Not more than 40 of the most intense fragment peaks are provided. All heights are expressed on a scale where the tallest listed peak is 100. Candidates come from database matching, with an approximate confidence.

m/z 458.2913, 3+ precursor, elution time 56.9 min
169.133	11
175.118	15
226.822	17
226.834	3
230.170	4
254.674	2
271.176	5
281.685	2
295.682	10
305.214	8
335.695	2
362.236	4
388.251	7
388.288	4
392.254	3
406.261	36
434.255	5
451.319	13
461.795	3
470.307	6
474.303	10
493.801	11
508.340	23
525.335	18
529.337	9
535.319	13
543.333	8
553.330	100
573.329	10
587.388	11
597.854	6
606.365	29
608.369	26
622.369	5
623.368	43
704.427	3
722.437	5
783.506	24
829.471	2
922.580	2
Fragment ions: y1 = 175.118, y4 = 474.303, y5 = 587.388, y7 = 783.506, y7 2+ = 392.254, y8 2+ = 470.307, b1 = 434.255, b2 2+ = 295.682, b6 2+ = 493.801, b7 2+ = 543.333, y2-NH3 = 271.176, y8-NH3 = 922.580, y8-NH3 2+ = 461.795, b2-NH3 = 573.329, b3-NH3 2+ = 335.695, a1 = 406.261, tag ion = 305.214
Hits: {"[+304.2071]-ERPVLSVLR": 0.99}
Modifications: a TMTpro tag on the N-terminus | Precursor error: -0.1 ppm | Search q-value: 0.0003 | From protein: Aminopeptidase N (pepN, Q6MK88) | Protein positions: 528-536

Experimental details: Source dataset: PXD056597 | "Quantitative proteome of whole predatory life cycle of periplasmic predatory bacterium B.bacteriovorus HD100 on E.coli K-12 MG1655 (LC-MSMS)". organism=Bdellovibrio bacteriovorus HD100. Sample conditions: strain: HD100 and K-12 MG1655; material: cell pellet; genotype: wild type; medium: Ca/HEPES buffer. Protein digestion was performed with trypsin. Source instrument: Orbitrap Fusion Lumos.